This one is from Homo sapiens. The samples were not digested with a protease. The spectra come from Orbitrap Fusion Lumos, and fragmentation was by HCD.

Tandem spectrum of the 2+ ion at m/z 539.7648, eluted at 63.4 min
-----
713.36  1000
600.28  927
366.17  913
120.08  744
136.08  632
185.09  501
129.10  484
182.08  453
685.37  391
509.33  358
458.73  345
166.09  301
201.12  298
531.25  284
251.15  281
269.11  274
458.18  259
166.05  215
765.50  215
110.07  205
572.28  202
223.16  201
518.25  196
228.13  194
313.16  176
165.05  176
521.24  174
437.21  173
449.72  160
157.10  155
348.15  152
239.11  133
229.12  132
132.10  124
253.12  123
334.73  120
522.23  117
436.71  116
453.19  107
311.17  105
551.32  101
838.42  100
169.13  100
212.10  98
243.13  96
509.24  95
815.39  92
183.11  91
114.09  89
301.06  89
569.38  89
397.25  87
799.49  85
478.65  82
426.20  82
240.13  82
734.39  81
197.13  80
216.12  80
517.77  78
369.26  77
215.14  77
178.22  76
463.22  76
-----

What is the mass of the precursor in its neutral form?
The calculation (m/z − 1.00728) × 2 returns 1077.515 Da.

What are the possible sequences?
HIADYLPSY (prob. 99%)

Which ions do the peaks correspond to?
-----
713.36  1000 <b6>
600.28  927 <b5>
366.17  913 <y3>
120.08  744 <n/a>
136.08  632 <imm. Y>
185.09  501 <n/a>
129.10  484 <n/a>
182.08  453 <y1>
685.37  391 <a6>
509.33  358 <n/a>
458.73  345 <n/a>
166.09  301 <n/a>
201.12  298 <n/a>
531.25  284 <parent-NH3^2>
251.15  281 <b2>
269.11  274 <y2>
458.18  259 <n/a>
166.05  215 <n/a>
765.50  215 <n/a>
110.07  205 <imm. H>
572.28  202 <a5>
223.16  201 <a2>
518.25  196 <n/a>
228.13  194 <n/a>
313.16  176 <n/a>
165.05  176 <n/a>
521.24  174 <n/a>
437.21  173 <b4>
449.72  160 <n/a>
157.10  155 <n/a>
348.15  152 <y3-H2O>
239.11  133 <n/a>
229.12  132 <n/a>
132.10  124 <n/a>
253.12  123 <n/a>
334.73  120 <n/a>
522.23  117 <n/a>
436.71  116 <n/a>
453.19  107 <n/a>
311.17  105 <n/a>
551.32  101 <n/a>
838.42  100 <n/a>
169.13  100 <n/a>
212.10  98 <n/a>
243.13  96 <n/a>
509.24  95 <n/a>
815.39  92 <n/a>
183.11  91 <n/a>
114.09  89 <n/a>
301.06  89 <n/a>
569.38  89 <n/a>
397.25  87 <n/a>
799.49  85 <n/a>
478.65  82 <n/a>
426.20  82 <n/a>
240.13  82 <n/a>
734.39  81 <n/a>
197.13  80 <n/a>
216.12  80 <n/a>
517.77  78 <n/a>
369.26  77 <n/a>
215.14  77 <n/a>
178.22  76 <n/a>
463.22  76 <internal IADY>
-----

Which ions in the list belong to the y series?
y1, y2 and y3.

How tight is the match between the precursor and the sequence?
The m/z calculates to 539.7638, so the error is +1.8 ppm.

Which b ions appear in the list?
b2, b4, b5 and b6.